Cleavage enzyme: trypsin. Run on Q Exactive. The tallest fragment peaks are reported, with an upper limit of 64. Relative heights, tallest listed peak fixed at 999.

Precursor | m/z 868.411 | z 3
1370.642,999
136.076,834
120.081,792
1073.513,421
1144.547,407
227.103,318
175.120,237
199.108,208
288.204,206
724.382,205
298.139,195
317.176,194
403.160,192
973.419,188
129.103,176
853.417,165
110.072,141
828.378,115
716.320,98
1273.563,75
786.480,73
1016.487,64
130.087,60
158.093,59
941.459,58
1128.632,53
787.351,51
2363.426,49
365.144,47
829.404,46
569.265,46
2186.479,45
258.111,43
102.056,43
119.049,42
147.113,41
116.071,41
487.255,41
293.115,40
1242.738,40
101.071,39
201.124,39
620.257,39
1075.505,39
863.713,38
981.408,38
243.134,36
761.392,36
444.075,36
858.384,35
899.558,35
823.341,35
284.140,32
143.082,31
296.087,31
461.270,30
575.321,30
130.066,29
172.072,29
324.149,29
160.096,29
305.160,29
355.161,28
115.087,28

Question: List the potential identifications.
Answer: DNKDTAAAADFLPEAGYEMSALFR (99%)

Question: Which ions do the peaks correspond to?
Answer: 102.056 = imm. E, 115.087 = int(AA-CO), 120.081 = imm. F, 136.076 = imm. Y, 143.082 = int(AA), 158.093 = y1-NH3, 175.120 = y1, 199.108 = int(PE-CO), 227.103 = int(PE), 258.111 = int(AAD), 293.115 = int(YE), 298.139 = int(PEA), 305.160 = y2-NH3, 355.161 = int(PEAG), 487.255 = int(FLPE), 575.321 = y5-H2O, 716.320 = b7, 724.382 = y6, 787.351 = b8, 853.417 = y7, 858.384 = b9, 973.419 = b10, 1016.487 = y8, 1073.513 = y9, 1144.547 = y10, 1273.563 = y11, 1370.642 = y12